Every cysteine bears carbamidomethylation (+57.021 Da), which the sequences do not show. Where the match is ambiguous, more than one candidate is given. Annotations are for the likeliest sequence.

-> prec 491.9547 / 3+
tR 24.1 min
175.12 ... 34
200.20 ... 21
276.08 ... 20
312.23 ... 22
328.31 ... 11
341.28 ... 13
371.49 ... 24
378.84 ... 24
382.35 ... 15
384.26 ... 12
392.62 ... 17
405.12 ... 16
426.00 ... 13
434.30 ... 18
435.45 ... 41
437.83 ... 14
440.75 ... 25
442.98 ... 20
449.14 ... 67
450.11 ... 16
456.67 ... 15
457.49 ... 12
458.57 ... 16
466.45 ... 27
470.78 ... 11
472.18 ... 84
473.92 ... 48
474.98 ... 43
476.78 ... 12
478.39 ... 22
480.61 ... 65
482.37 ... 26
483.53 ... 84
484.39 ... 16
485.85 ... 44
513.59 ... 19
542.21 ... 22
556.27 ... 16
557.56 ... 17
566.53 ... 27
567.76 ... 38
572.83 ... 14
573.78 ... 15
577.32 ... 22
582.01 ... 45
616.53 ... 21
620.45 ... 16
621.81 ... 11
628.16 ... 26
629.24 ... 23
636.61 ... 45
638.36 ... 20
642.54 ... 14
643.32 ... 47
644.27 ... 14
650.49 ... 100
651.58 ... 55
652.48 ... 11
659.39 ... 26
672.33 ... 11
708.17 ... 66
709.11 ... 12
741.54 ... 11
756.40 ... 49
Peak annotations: 175.12: y1 +R; 312.23: y2 +H; 449.14: y3 +H; 577.32: y4 +Q; 659.39: y10++; 513.59: b8++; 582.01: b9++ +H; 650.49: b10++ +H; 450.11: y3 M+1
Top candidate: RRFLPNLQHHR
Assignment confidence: very strong
PTMs: none
Formula: C65H104N26O14
Calculated mass: 1472.8225 Da
Precursor error: +13.4 ppm
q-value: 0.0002
Order not fixed by the main ion series: R2-L7

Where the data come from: Label-free quantitative proteomics of the free-living diazotroph Azotobacter chroococcum grown under nitrogen-fixing (diazotrophic) and/or phosphorus-mobilizing conditions. Cells were sampled at matched growth and consumption rates to compare proteome changes between conditions. The dataset was later reanalysed to test how statistical methods affect functional enrichment. The sample: organism: Azotobacter chroococcum; strain: NCIMB 8003; material: cells. Protease: trypsin. Data were collected with CID fragmentation on Orbitrap Fusion. Fragments were measured at unit resolution, so match them within 0.5 m/z.